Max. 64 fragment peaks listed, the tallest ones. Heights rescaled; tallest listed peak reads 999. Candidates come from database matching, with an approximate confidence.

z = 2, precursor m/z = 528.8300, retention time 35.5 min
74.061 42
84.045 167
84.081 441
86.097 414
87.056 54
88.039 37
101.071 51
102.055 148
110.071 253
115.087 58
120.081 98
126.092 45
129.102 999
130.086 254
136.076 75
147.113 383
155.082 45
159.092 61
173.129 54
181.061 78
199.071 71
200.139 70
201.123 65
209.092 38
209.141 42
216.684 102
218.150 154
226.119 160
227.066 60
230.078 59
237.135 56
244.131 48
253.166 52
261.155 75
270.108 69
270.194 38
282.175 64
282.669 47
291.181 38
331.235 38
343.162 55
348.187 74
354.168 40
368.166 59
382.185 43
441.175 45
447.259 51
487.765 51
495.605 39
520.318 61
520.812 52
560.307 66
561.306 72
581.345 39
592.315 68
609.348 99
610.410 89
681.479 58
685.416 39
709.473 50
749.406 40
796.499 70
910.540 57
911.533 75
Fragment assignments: 84.08: imm K-NH3; 86.10: imm L/I; 87.06: imm N; 129.10: y1-H2O; 130.09: y1-NH3; 147.11: y1; 244.13: y2-NH3; 253.17: b2-NH3; 261.16: y2; 270.19: b2; 348.19: y3; 447.26: y4; 520.32: p-NH3^2; 561.31: y5; 610.41: b5; 681.48: a6; 709.47: b6; 796.50: b7; 910.54: b8
Suggested sequence: LRILNVSNK
Est. probability: 0.99
Close rivals: none found
Chemical formula: C46H85N15O13
Calculated mass: 1055.6451 Da
Error: +0.3 ppm
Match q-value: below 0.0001
Source protein: Serine/threonine-protein kinase WNK1 (Wnk1, P83741)
Position in protein: 1115-1123
Protein's organism: Mus musculus
Order not fixed by the main ion series: L1-R2

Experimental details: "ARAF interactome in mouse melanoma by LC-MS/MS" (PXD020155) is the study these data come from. Organism of origin: Mus musculus. Experimental condition: strain: NRAS-mutated mouse melanoma cells; material: cultured melanoma cells; medium: HAM F-12 with 10% fetal bovine serum; extract: anti-ARAF immunoprecipitation, on-bead tryptic digest. Enzymatic digestion was performed using trypsin. Instrument and fragmentation method: Q Exactive HF-X, HCD.